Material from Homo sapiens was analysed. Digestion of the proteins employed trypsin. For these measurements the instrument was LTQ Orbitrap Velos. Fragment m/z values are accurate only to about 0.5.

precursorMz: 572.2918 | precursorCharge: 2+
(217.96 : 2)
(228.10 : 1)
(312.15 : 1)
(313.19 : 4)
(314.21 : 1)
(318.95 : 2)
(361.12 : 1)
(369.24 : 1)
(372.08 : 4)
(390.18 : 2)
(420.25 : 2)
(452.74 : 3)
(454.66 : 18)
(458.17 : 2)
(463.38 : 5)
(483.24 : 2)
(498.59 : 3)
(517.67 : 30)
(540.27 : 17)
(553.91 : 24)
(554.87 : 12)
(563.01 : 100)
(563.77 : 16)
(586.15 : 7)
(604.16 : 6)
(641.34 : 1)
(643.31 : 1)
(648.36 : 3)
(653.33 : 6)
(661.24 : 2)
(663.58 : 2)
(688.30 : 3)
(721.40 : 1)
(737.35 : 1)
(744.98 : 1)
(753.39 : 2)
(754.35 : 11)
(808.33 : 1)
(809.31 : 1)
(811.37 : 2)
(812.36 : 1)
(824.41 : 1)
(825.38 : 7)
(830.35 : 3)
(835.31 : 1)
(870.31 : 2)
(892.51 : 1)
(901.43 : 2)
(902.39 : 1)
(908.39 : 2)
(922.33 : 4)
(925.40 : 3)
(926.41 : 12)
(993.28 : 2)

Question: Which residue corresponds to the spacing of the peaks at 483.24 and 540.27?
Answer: The step is 57.03; glycine (G) has residue mass 57.02 and matches it.

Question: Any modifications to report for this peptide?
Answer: Yes, list carbamidomethylation on C2 and a SILAC label on K11.

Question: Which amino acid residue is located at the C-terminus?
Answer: Lysine, symbol K.

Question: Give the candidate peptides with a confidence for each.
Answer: GC(cam)TATLGNFAK(+4) - firm, 99%

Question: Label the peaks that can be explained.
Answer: 483.24 y4 | 540.27 y5 | 653.33 y6 | 754.35 y7 | 825.38 y8 | 926.41 y9 | 217.96 b2 | 604.16 b6 | 922.33 b9 | 908.39 y9-H2O | 454.66 y9-H2O 2+ | 372.08 b4-H2O | 586.15 b6-H2O | 563.01 parent-H2O 2+

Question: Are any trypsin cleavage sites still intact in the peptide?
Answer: Missed cleavages: none.

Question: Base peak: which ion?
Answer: That peak, m/z 563.01, is parent-H2O 2+: the whole peptide after loss of water.

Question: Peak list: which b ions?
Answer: b2, b6 and b9.

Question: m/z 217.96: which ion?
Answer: The signal at m/z 217.96 is annotated b2: the first 2 residues (GC), charge 1+.